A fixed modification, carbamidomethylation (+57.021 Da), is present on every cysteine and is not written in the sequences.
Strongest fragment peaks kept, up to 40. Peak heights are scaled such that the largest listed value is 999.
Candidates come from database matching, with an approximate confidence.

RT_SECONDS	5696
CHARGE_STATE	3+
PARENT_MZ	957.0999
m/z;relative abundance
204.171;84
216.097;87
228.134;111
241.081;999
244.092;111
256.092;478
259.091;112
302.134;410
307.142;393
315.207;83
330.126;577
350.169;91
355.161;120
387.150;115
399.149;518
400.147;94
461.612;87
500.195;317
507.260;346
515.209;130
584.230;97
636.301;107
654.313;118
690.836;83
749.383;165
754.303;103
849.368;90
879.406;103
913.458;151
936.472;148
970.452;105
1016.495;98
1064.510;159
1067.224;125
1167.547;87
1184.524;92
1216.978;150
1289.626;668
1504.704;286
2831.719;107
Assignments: 307.142 = y2, 507.260 = y4, 636.301 = y5, 749.383 = y6, 1289.626 = y10, 1504.704 = y12, 259.091 = b2, 330.126 = b3, 1167.547 = y20-18^2+, 241.081 = b2-18, 399.149 = b4-18, 500.195 = b5-18, 302.134 = a3, 216.097 = internal QS, 244.092 = internal DQ, 355.161 = internal PEQ, 387.150 = internal PSSD, 515.209 = internal PSSDQ
Best hit: (ac)-TDASTPSSDQSFVTNPEQWLESLCK - very likely
Mods: acetylation on the N-terminus | Molecular formula: C122H185N31O47S | Precursor mass error: +0.7 ppm | Matched intensity: 67% | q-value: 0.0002

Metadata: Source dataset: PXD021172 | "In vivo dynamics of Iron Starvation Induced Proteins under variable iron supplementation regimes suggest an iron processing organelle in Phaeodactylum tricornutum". The specimen is from Phaeodactylum tricornutum. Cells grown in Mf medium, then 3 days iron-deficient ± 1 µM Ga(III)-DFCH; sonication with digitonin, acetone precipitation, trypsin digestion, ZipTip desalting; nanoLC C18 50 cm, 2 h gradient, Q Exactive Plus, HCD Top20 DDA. Recorded for this sample: material: cells. The protease used was trypsin. Note that the instrument was Q Exactive Plus.